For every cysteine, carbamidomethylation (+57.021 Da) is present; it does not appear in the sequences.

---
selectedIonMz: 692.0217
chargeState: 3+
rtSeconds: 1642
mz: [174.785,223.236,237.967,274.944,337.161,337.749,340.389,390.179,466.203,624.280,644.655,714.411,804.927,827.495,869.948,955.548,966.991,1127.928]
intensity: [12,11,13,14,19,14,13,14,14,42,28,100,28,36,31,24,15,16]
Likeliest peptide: AAGHEAVCVSHQLPVETLR - 90%
Chemical formula: C88H144N28O28S | Precursor mass error: +0.3 ppm | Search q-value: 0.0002 | Protein: Phosphoglycerate mutase (MSMEI_0944, I7G4H8) | Location: 139-157 | Taxon: Mycolicibacterium smegmatis | Observed mass: 2073.043 Da | Residues whose order the peaks leave open: A1-H4, A6-H11, P14-R19
Explained peaks: b4 at 337.161, b5 at 466.203, b12++ at 624.280, y6 at 714.411, y14++ at 804.927, y7 at 827.495, y8 at 955.548

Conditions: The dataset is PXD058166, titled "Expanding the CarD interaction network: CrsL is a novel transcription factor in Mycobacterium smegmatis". Species: Mycolicibacterium smegmatis. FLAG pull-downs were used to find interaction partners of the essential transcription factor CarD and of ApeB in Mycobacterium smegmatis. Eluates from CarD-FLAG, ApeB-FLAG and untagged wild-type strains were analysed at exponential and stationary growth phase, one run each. Cleaved with trypsin. Fragment spectra were generated by HCD and measured on Orbitrap Fusion Lumos.